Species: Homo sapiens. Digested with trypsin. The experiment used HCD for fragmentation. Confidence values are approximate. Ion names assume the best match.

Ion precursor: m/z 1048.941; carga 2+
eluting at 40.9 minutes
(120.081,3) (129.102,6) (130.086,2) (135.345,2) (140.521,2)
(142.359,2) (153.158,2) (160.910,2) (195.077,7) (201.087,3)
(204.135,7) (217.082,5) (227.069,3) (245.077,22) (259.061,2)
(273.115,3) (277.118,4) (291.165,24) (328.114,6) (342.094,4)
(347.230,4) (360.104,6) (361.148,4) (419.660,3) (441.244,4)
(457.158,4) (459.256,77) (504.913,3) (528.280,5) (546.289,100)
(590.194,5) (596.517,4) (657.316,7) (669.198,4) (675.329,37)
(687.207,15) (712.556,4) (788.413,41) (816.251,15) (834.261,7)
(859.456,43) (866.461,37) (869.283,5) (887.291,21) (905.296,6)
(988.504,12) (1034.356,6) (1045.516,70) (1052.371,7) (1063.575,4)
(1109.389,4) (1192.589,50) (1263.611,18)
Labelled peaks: 204.14 y2 | 291.17 y3 | 459.26 y5 | 546.29 y6 | 675.33 y7 | 788.41 y8 | 859.46 y9 | 988.50 y10 | 1045.52 y11 | 1192.59 y12 | 1263.61 y13 | 590.19 b5 | 834.26 b7 | 905.30 b8 | 1052.37 b9 | 1109.39 b10 | 129.10 y1-H2O | 130.09 y1-NH3 | 441.24 y5-H2O | 528.28 y6-H2O | 657.32 y7-H2O | 328.11 b3-H2O | 457.16 b4-H2O | 687.21 b6-H2O | 816.25 b7-H2O | 887.29 b8-H2O | 1034.36 b9-H2O | 201.09 int(EA) | 217.08 int(TD) | 245.08 int(DE) | 342.09 int(DED-H2O) | 360.10 int(DED) | 120.08 Imm-F
Best match: ETDEDDEAFGEALQ[Deamidated]SPASGK
ID confidence: secure
Modifications: deamidation on Q14
Calculated mass: 2095.8706 Da
Matched intensity: 87%
Cleavages seen: 12 of 19
From protein: Outer dynein arm-docking complex subunit 4 (ODAD4, Q96NG3)